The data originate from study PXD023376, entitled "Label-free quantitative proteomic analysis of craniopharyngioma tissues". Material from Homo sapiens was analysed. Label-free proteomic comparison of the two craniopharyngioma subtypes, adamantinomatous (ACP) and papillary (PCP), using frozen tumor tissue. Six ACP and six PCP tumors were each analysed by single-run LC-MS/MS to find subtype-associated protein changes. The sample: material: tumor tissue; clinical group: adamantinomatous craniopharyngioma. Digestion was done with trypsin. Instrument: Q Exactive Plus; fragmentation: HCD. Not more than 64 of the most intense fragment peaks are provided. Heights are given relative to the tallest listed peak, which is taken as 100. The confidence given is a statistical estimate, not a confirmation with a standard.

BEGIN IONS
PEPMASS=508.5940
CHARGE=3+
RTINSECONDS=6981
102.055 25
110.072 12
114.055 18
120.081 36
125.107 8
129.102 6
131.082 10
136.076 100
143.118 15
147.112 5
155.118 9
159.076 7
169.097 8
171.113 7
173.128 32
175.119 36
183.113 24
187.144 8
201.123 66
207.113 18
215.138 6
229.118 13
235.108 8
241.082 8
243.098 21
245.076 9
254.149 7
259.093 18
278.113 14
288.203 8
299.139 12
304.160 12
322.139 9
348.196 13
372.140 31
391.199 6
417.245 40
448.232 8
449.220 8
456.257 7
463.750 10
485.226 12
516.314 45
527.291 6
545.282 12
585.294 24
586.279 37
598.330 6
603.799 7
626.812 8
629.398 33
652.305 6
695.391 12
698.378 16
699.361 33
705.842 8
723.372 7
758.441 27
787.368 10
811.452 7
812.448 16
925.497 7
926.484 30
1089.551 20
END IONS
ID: LSAYYN[+0.9840]LLHC[+57.0215]LR
P(correct): 0.75
Also possible: none found
Identified fragments:
immonium Y: 136.076
b2: 201.123
y1: 175.119
a2: 173.128
y7: 926.484
y4: 585.294
b2-H2O: 183.113
y8: 1089.551
y5: 698.378
immonium H: 110.072
y8++: 545.282
y7++: 463.750
int. SAY: 322.139
y9++: 626.812
y11++: 705.842
y3: 448.232
y2: 288.203
y6: 811.452
b3-H2O: 254.149